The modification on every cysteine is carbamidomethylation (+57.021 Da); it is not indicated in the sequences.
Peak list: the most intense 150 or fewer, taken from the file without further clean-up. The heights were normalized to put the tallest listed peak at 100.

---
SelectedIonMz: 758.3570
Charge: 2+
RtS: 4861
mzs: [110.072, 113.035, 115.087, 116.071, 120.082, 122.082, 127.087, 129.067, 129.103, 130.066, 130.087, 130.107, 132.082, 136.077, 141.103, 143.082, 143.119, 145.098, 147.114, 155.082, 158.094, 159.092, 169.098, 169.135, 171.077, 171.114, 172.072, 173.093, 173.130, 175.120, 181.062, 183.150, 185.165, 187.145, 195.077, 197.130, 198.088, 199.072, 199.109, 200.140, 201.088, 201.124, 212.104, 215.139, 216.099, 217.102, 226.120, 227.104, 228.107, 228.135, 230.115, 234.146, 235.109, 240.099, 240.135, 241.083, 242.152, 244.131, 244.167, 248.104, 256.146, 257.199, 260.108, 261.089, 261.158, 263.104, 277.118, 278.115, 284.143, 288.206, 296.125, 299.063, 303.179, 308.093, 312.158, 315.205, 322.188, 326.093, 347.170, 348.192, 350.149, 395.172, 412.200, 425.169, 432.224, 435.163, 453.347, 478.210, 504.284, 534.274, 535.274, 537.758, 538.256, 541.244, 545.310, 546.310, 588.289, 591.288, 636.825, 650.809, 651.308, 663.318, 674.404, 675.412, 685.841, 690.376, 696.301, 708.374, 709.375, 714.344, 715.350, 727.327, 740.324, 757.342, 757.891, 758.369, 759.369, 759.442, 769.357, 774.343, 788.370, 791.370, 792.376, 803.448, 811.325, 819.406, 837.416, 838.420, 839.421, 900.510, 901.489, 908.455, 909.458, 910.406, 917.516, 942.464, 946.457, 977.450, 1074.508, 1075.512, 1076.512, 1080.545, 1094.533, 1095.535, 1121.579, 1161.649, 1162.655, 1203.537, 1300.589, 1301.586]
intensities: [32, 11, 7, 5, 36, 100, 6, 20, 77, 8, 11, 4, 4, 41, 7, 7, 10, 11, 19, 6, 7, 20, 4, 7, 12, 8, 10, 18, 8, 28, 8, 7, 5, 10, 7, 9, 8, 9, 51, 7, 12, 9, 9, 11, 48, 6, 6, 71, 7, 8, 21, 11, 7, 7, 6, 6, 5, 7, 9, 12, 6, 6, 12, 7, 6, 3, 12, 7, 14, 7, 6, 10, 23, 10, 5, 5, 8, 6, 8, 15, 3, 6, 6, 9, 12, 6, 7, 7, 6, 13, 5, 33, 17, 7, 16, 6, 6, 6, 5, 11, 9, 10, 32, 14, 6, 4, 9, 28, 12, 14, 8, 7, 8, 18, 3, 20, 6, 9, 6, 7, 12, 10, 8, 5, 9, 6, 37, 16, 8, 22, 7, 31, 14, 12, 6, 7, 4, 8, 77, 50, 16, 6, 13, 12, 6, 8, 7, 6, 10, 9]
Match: TNPEPWQEWSNK, probability 0.90
Molecular formula: C68H94N18O22 | Mass error: +13.5 ppm | Intensity explained: 28% | Bonds covered: 10 of 11 | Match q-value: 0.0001 | Precursor neutral mass: 1514.699 Da | Order taken from the database: T1-N2
Peak assignments: y(1)+ at 147.114 | y(2)+ at 261.158 | y(3)+ at 348.192 | y(4)+ at 534.274 | y(5)+ at 663.318 | y(6)+ at 791.370 | y(7)+ at 977.450 | y(8)+ at 1074.508 | y(8)++ at 537.758 | y(9)+ at 1203.537 | y(10)+ at 1300.589 | y(10)++ at 650.809 | b(2)+ at 216.099 | y(1)-H2O+ at 129.103 | y(1)-NH3+ at 130.087 | y(2)-NH3+ at 244.131 | y(6)-NH3+ at 774.343 | b(2)-H2O+ at 198.088 | b(2)-NH3+ at 199.072 | b(3)-NH3+ at 296.125 | b(4)-NH3+ at 425.169 | int. PWQ at 412.200 | int. EPWQ at 541.244 | int. PWQEW at 727.327 | immonium W at 159.092 | y(1)-H2O+ 13C at 130.107 | b(2)+ 13C at 217.102 | y(4)+ 13C at 535.274 | y(8)++ 13C at 538.256 | y(10)++ 13C at 651.308 | y(6)+ 13C at 792.376 | y(8)+ 13C at 1075.512 | y(8)+ 13C2 at 1076.512 | y(10)+ 13C at 1301.586

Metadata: Species listed for the study: Ixodes scapularis and Oryctolagus cuniculus. Sample conditions: extract: urea protein extract, trypsin digest. Enzymatic digestion was performed using trypsin. Spectra from Q Exactive HF.